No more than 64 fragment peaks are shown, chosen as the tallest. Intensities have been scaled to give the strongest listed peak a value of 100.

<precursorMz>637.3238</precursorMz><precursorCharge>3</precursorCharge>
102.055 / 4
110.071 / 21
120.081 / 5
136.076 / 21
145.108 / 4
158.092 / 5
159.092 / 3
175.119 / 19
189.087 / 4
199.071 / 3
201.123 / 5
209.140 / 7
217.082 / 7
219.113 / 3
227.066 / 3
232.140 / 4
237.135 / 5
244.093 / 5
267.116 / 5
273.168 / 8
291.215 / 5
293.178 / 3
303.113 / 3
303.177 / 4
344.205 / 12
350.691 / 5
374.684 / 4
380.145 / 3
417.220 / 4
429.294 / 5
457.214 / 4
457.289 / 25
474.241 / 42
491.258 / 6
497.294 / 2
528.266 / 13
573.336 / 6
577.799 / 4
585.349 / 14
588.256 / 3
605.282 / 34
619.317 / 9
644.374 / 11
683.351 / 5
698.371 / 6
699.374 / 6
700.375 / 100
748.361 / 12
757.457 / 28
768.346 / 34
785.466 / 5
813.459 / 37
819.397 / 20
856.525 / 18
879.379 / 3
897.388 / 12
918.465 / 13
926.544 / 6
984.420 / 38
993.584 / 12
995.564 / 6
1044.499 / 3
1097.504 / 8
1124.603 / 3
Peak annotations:
- 175.12: y1 +R
- 232.14: y2 +G
- 303.18: y3 +A
- 417.22: y4 +N
- 474.24: y5 +G
- 605.28: y6 +M
- 768.35: y7 +Y
- 897.39: y8 +E
- 984.42: y9 +S
- 1097.50: y10 +L
- 819.40: y15 2+
- 273.17: b1 +(+144.10)-Q
- 344.21: b2 +A
- 457.29: b3 +L
- 585.35: b4 +Q
- 700.38: b5 +D
- 813.46: b6 +L
- 926.54: b7 +L
- 158.09: y1-NH3
- 457.21: y5-NH3
- 588.26: y6-NH3
- 879.38: y8-H2O
- 683.35: b5-NH3
- 995.56: b8-H2O
- 1124.60: b9-H2O
- 429.29: a3
- 785.47: a6
- 189.09: internal SE-CO
- 199.07: internal SE-H2O
- 201.12: internal LS
- 217.08: internal SE
- 244.09: internal QD
- 303.11: internal MGN
- 380.15: internal SEY
- 102.06: immonium E
- 136.08: immonium Y
- 145.11: tag ion
Suggested sequence: (+144.10)-QALQDLLSEYMGNAGR, near certain
Modified residues: an iTRAQ 4-plex tag on the N-terminus; Explained intensity: 70%; Bonds covered: 15 of 15; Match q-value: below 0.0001; Source protein: Catenin alpha-1 (Ctnna1, P26231); Residues: 342-357; Species: Mus musculus; Order not shown by the fragments: none

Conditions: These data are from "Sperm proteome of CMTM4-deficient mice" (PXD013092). Sample source (organism): Mus musculus. Digest: trypsin. Instrument of acquisition: Q Exactive.